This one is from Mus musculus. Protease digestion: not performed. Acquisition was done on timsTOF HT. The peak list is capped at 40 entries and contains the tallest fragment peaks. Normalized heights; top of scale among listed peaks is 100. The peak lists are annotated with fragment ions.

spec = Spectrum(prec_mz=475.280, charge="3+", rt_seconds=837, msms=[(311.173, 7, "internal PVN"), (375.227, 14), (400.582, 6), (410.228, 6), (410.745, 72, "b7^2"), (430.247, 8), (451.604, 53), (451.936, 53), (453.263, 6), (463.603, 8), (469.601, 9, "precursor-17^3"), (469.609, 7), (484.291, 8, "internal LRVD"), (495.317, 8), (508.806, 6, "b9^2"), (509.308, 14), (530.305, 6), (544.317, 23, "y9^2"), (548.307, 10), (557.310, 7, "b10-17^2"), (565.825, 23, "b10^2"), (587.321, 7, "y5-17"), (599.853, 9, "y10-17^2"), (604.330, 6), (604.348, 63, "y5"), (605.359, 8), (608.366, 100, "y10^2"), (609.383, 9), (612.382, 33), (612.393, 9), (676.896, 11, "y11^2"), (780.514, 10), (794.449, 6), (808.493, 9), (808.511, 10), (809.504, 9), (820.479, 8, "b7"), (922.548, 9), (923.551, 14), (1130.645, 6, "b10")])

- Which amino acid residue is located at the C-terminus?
  Lysine (K).

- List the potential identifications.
  1. AHKLRVDPVNFK	near certain, 99%

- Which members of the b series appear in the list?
  b7, b9 and b10.

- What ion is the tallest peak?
  m/z: 608.366 | Ion: y10^2 | Description: the last 10 residues (KLRVDPVNFK), charge 2+

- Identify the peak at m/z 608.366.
  m/z 608.366: y10^2, the last 10 residues (KLRVDPVNFK), charge 2+.

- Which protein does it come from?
  Hemoglobin subunit alpha (Hba, P01942), residues 89 to 100 (not unique: other genes encoding it, 7).